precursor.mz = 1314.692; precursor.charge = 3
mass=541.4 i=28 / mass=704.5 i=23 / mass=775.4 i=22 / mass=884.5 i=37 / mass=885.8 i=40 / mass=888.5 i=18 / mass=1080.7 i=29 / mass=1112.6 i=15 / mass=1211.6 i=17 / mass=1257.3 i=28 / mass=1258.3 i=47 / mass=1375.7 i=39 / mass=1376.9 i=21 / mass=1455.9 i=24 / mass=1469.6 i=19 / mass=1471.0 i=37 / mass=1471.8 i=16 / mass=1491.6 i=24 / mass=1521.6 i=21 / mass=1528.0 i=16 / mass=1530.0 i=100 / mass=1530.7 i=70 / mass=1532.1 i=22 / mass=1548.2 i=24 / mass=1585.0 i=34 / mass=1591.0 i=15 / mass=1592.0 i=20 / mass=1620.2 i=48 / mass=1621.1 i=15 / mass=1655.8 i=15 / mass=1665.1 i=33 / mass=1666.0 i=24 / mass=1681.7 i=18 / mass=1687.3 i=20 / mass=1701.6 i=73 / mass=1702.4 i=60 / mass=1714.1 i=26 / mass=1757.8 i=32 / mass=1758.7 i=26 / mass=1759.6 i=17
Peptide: TGVLDGDLIPVLC(+57.02)TSAVQN(+0.98)IGVETLENMIIAYLPSPK
Estimated probability: 35%
Other contenders: TGVLDGDLIPVLC(+57.02)TSAVQ(+0.98)NIGVETLENMIIAYLPSPK, probability 10%; TGVLDGDLIPVLC(+57.02)TSAVQNIGVETLEN(+0.98)MIIAYLPSPK, probability 10%
Measured neutral mass: 3941.054 Da
Explained peaks (best match):
541.4,y(5)
704.5,y(6)
775.4,y(7)
888.5,y(8)
1375.7,y(12)
1530.0,y(28)^2+
884.5,b(9)
1080.7,b(11)
1112.6,b(22)^2+
1471.0,b(28)^2+
1528.0,b(29)^2+
1620.2,b(31)^2+
1701.6,b(32)^2+
1757.8,b(33)^2+
1376.9,y(12) isotope

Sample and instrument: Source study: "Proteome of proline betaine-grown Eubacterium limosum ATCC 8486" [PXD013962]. The sample originates from Eubacterium limosum. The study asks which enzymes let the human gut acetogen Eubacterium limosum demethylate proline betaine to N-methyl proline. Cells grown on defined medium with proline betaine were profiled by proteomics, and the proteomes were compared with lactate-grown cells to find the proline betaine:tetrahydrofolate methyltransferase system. The sample: strain: ATCC 8486; material: cells; medium: defined medium with 50 mM proline betaine; treatment: growth substrate proline betaine. For digestion, trypsin was used. The data come from Orbitrap Fusion. MS2 resolution: low (0.5 m/z tolerance).